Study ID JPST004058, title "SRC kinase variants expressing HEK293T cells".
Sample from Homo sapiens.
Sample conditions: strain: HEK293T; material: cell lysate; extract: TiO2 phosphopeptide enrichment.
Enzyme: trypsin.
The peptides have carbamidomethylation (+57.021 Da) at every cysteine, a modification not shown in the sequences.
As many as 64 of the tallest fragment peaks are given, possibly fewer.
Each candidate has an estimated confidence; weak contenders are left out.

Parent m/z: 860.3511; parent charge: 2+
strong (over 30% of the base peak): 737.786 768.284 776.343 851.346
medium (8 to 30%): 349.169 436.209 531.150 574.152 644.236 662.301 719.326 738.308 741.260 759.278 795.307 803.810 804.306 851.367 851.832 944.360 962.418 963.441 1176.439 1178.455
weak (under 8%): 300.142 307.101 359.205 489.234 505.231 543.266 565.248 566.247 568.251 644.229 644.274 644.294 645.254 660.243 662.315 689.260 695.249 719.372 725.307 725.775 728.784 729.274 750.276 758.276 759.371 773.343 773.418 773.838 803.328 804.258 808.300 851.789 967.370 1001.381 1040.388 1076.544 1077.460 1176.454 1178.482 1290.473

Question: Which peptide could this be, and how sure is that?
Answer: {"LASEY(+79.97)NWGGPESSDK": 0.98}

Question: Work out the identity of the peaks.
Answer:
349.169,y3
436.209,y4
531.150,internal ASEY(+79.97)
565.248,y5
574.152,internal SEY(+79.97)N
644.236,b5
644.294,y6-18
660.243,y11(2+)
662.301,y6
719.326,y7
741.260,b6-17
758.276,b6
759.278,y13-18(2+)
768.284,y13(2+)
776.343,y8
795.307,y14-17(2+)
803.810,y14(2+)
804.306,y14(2+)+i
851.346,prec-18(2+)
851.832,prec-17(2+)
944.360,b7
962.418,y9
1001.381,b8
1040.388,b9-18

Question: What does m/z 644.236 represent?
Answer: Identity of m/z 644.236: b5 - the first 5 residues (LASEY), charge 1+.

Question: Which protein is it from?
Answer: N-terminal kinase-like protein (SCYL1, Q96KG9), residues 721 to 735.